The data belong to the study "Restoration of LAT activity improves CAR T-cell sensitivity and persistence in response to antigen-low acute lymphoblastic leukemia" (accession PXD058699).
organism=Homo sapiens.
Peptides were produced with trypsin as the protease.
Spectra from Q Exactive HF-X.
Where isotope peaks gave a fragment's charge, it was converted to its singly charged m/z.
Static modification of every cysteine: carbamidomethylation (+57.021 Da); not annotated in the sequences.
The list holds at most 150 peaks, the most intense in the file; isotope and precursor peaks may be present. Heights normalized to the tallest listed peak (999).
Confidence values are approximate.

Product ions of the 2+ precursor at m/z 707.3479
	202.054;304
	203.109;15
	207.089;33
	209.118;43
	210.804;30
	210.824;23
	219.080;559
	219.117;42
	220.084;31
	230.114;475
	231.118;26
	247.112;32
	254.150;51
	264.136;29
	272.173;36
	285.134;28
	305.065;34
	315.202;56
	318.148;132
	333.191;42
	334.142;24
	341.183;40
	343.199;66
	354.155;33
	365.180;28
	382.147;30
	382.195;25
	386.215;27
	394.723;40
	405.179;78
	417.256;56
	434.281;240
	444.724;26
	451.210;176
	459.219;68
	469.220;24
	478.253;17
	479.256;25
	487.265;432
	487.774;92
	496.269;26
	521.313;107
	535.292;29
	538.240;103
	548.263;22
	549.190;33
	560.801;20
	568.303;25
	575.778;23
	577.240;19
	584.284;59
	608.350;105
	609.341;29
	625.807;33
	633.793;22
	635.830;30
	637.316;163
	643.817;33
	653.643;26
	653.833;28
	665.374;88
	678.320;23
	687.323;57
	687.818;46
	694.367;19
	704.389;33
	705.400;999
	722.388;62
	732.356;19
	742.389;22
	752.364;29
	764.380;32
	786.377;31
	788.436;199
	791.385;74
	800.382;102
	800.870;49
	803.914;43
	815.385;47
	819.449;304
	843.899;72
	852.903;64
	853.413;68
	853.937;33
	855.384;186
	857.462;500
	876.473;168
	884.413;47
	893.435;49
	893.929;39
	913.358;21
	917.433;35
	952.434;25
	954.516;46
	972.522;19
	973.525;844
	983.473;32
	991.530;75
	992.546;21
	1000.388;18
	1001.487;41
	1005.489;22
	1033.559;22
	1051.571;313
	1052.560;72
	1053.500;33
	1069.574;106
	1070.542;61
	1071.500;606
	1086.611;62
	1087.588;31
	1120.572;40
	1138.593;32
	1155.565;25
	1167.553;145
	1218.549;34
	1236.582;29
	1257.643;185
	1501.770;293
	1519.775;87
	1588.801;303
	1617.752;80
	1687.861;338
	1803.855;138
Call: TGALPGPGPLS(+79.97)NPR - 0.99
PTMs: phosphorylation on S11 | Molecular formula: C58H97N18O21P | Precursor mass error: -0.1 ppm | Intensity explained: 30% | Backbone bonds with an ion: 5 of 13 | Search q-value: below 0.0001 | Protein's organism: Homo sapiens | Precursor neutral mass: 1412.681 Da | Order not shown by the fragments: T1-A3, P5-G6, P7-S11, P13-R14
Annotation: [(272.173, "y2"), (386.215, "y3"), (917.433, "y8"), (459.219, "y8²⁺"), (1071.500, "y10"), (230.114, "b3"), (343.199, "b4"), (665.374, "y6-H3PO4"), (722.388, "y7-H3PO4"), (819.449, "y8-H3PO4"), (876.473, "y9-H3PO4"), (973.525, "y10-H3PO4"), (1053.500, "y10-H2O"), (487.265, "y10-H3PO4²⁺"), (1086.611, "y11-H3PO4"), (1167.553, "y11-NH3"), (584.284, "y11-NH3²⁺"), (479.256, "b6-H2O"), (315.202, "a4"), (231.118, "b3 iso1")]